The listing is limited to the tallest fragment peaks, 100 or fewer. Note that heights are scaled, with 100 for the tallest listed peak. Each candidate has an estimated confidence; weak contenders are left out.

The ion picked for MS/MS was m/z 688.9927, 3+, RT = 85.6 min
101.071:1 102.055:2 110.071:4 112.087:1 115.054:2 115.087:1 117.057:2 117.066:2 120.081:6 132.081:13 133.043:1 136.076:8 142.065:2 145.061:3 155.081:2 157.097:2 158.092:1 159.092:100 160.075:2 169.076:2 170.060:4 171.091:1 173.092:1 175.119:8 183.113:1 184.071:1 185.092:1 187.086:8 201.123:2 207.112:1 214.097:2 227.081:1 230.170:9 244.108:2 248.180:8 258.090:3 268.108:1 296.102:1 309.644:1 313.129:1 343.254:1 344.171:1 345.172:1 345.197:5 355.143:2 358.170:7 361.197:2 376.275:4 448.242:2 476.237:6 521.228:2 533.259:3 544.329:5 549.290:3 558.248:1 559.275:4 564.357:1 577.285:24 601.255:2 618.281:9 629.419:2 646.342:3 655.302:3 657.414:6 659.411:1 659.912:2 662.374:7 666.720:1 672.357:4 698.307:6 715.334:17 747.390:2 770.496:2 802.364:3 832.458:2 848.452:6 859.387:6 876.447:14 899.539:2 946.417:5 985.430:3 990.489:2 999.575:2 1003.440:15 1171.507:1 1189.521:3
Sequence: (+229.16)-DMTLWWGSGSPPC(+57.02)WR
Probability correct: 0.99
Monoisotopic mass: 2063.9549 Da | Bond coverage: 13 of 14 | Taxon: Oreochromis niloticus
Peak assignments:
  159.09 imm. W
  577.29 b(3)
  715.33 y(5)
  1003.44 y(9)
  876.45 b(5)
  230.17 tag ion
  618.28 y(4)
  175.12 y(1)
  358.17 y(5)(2+)
  848.45 a(5)
  476.24 b(2)
  859.39 y(7)
  698.31 y(5)-NH3
  345.20 b(1)
  946.42 y(8)
  672.36 b(4)-H2O
  559.28 b(3)-H2O
  145.06 int. GS
  549.29 a(3)
  985.43 y(9)-H2O
  802.36 y(6)
  258.09 int. PC(+57.02)
  1189.52 y(10)
  361.20 y(2)
  448.24 a(2)
  601.26 y(4)-NH3
  244.11 int. WG
  355.14 int. PPC(+57.02)
  157.10 int. SP-CO
  521.23 y(3)
  117.07 int. GS-CO
  309.64 y(4)(2+)
  112.09 imm. R-NH3
  158.09 y(1)-NH3
  133.04 imm. C(cam)
  1171.51 y(10)-H2O
  185.09 int. SP
  344.17 y(2)-NH3

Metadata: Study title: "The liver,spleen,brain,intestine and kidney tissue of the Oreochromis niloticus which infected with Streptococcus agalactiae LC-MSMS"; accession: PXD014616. Origin (species): Oreochromis niloticus niloticus. Conditions of this sample: fraction: 10. Protein digestion was performed with trypsin. Acquired on Q Exactive with HCD.